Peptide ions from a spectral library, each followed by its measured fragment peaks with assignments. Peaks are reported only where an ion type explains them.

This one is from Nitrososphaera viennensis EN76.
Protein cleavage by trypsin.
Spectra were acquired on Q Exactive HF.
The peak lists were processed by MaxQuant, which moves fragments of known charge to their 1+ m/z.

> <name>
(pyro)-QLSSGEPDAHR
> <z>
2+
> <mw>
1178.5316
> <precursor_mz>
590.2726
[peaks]
86.097 → 8 [imm. L/I]
102.055 → 3 [imm. E]
110.071 → 2 [imm. H]
145.061 → 3 [int(SG)]
147.076 → 6 [int(SS-CO)]
157.061 → 4 [int(SS-H2O)]
175.071 → 2 [int(SS)]
175.119 → 10 [y1]
187.071 → 6 [int(GE)]
197.129 → 6 [a2]
225.123 → 4 [b2]
274.103 → 6 [int(SGE)]
284.124 → 1 [int(GEP)]
284.161 → 2 [a3]
294.145 → 2 [b3-H2O]
312.155 → 12 [b3]
312.178 → 5 [y2]
361.135 → 3 [int(SSGE)]
381.176 → 11 [b4-H2O]
383.214 → 16 [y3]
391.186 → 2 [y7^2]
399.187 → 2 [b4]
425.694 → 1 [y8-H2O^2]
438.198 → 15 [b5-H2O]
456.207 → 3 [b5]
498.241 → 4 [y4]
578.267 → 2 [y5-NH3]
585.251 → 2 [b6]
595.294 → 100 [y5]
706.324 → 6 [y6-H2O]
724.336 → 7 [y6]
763.344 → 1 [y7-H2O]
781.358 → 21 [y7]
868.390 → 14 [y8]
955.421 → 6 [y9]
Chance of being right: 99%

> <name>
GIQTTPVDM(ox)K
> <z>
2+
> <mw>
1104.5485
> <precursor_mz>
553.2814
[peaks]
84.045 → 16 [imm. Q-NH3]
84.081 → 6 [imm. K-NH3]
86.097 → 21 [imm. L/I]
101.071 → 63 [imm. Q]
129.102 → 10 [y1-H2O]
130.086 → 3 [y1-NH3]
143.118 → 91 [a2]
147.113 → 7 [y1]
171.113 → 29 [b2]
202.119 → 3 [int(QT-CO)]
212.103 → 12 [int(QT-H2O)]
230.113 → 7 [int(QT)]
230.150 → 7 [y2-CH4SO]
263.069 → 3 [int(DM(ox))]
294.148 → 32 [y2]
299.171 → 16 [b3]
344.670 → 2 [y6-H2O^2]
345.176 → 6 [y3-CH4SO]
382.208 → 6 [b4-H2O]
395.192 → 2 [y7-H2O^2]
400.219 → 5 [b4]
409.175 → 22 [y3]
413.203 → 4 [int(TPVD)]
459.190 → 3 [int(PVDM(ox))]
483.255 → 8 [b5-H2O]
508.242 → 3 [y4]
541.298 → 38 [y5-CH4SO]
587.286 → 6 [y5-H2O]
605.296 → 100 [y5]
642.346 → 9 [y6-CH4SO]
688.338 → 5 [y6-H2O]
706.344 → 23 [y6]
743.393 → 16 [y7-CH4SO]
807.392 → 24 [y7]
871.451 → 5 [y8-CH4SO]
917.439 → 34 [y8-H2O]
918.423 → 8 [y8-NH3]
935.454 → 4 [y8]
Chance of being right: 99%